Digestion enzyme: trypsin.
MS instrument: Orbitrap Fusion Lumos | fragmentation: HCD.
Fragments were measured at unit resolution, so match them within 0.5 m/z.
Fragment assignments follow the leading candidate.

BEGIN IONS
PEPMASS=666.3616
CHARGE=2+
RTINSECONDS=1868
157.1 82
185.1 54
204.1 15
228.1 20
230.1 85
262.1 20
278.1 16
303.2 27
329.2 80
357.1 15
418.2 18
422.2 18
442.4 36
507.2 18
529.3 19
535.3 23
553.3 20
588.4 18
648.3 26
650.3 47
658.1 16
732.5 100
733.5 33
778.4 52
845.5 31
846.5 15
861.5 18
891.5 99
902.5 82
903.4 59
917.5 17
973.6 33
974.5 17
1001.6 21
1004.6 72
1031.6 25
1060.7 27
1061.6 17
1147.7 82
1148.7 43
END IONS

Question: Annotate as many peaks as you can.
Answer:
204.1 → y2+ +GK
303.2 → y3+ +V
418.2 → y4+ +D
588.4 → y6+ +GL
732.5 → y8+ +GS
845.5 → y9+ +I
902.5 → y10+ +G
973.6 → y11+ +A
1060.7 → y12+ +S
1147.7 → y13+ +S
185.1 → b2+ +AI
157.1 → a2+
1001.6 → a12+
733.5 → y8+ iso1
846.5 → y9+ iso1
903.4 → y10+ iso1
974.5 → y11+ iso1
1061.6 → y12+ iso1
1148.7 → y13+ iso1

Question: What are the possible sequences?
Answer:
  AISSAGIGSGLDVGK (confidence 99%)

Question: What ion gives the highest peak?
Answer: m/z 732.5: y8+, the last 8 residues (GSGLDVGK), charge 1+.

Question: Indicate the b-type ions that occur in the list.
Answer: b2.